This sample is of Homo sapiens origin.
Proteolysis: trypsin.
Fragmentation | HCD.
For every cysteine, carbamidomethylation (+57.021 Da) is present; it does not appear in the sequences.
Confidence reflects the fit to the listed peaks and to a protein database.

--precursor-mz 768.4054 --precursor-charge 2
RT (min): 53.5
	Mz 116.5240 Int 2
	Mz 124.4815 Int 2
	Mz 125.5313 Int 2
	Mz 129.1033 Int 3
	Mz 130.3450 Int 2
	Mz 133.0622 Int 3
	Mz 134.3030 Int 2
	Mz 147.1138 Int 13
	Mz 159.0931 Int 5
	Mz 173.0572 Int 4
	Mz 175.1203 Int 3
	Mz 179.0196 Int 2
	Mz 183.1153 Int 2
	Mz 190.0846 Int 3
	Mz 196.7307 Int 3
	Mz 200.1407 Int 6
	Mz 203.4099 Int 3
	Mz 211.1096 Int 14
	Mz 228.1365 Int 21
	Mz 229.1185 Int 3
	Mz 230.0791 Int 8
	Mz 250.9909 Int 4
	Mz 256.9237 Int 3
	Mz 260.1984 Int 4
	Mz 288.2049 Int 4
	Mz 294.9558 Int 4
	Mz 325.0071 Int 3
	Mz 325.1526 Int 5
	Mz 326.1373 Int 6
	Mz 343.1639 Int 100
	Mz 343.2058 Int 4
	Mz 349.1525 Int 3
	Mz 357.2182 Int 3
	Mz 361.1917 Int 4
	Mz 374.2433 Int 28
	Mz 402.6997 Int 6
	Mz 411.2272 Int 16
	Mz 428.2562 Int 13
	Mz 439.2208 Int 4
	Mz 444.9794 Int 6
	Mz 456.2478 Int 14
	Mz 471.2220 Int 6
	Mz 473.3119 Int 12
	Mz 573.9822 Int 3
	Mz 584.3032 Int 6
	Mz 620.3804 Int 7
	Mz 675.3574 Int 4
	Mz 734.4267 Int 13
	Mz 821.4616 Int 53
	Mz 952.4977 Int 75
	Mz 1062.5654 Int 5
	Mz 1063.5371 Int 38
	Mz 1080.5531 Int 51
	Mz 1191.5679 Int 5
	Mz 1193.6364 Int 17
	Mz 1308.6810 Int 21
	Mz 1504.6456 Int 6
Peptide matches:
#1 LNDLQMSNFVNLK (very strong, 99%)
Mods: none
Molecular formula: C67H110N18O21S
Calculated mass: 1534.7814 Da
Matched intensity: 87%
Bonds covered: 11 of 12
Protein match: Probable ATP-dependent RNA helicase DDX43 (DDX43, Q9NXZ2)
Fragment matches:
129.1033 y1-H2O
147.1138 y1
200.1407 a2
211.1096 b2-NH3
228.1365 b2
229.1185 DL internal
230.0791 ND internal
260.1984 y2
325.1526 b3-H2O
326.1373 b3-NH3
343.1639 b3
349.1525 SNF internal
357.2182 y3-NH3
361.1917 NFV internal
374.2433 y3
411.2272 y7++
428.2562 a4
439.2208 b4-NH3
456.2478 b4
471.2220 NDLQ internal
473.3119 y4
584.3032 b5
620.3804 y5
734.4267 y6
821.4616 y7
952.4977 y8
1062.5654 y9-H2O
1063.5371 y9-NH3
1080.5531 y9
1193.6364 y10
1308.6810 y11